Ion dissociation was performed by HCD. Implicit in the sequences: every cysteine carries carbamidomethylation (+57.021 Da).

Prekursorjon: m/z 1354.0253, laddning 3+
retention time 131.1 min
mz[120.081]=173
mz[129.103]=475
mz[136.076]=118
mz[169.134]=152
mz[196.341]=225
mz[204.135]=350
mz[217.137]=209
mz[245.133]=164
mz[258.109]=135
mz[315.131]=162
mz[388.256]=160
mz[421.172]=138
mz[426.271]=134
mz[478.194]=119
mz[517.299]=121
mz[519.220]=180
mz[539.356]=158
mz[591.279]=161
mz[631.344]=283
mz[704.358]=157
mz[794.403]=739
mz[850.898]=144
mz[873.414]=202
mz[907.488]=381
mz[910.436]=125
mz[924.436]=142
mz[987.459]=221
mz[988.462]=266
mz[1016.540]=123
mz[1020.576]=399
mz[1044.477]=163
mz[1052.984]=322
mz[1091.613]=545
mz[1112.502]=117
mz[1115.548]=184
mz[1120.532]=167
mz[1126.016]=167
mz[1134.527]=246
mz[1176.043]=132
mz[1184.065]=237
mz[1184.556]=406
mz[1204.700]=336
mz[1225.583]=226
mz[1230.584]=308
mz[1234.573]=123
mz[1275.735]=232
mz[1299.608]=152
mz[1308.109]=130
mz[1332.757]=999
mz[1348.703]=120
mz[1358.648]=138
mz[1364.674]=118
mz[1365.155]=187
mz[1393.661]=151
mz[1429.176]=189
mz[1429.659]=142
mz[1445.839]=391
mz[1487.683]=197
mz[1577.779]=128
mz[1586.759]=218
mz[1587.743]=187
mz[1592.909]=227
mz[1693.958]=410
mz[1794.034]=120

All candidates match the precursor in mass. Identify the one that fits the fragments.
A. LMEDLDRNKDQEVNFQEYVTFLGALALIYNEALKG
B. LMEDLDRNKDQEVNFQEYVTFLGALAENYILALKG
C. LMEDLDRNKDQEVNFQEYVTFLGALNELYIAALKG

Option: A; peptide: LMEDLDRNKDQEVNFQEYVTFLGALALIYNEALKG.

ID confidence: very strong, 99%
Fragment matches:
mz,ion
1332.757,y13
794.403,y7
1091.613,y10
1693.958,y16
1020.576,y9
1445.839,y14
907.488,y8
204.135,y2
1204.700,y11
1052.984,b17++
1230.584,b10
631.344,y6
988.462,b16++
1134.527,b18++
1184.065,b19++
1275.735,y12
1592.909,y15
1225.583,b20-H2O++
987.459,b8
1586.759,b13
217.137,a2
873.414,b7
1487.683,b12
1115.548,b9
519.220,int(NFQE)
120.081,immonium F
1126.016,b18-NH3++
245.133,b2
1044.477,b17-NH3++
315.131,int(NEA)
388.256,y4
1299.608,b21-NH3++
850.898,b14++
924.436,b15++
421.172,int(QEY)
1358.648,b11
258.109,int(QE)
1308.109,b21++
1234.573,b20++
517.299,y5
478.194,int(YNEA)
136.076,immonium Y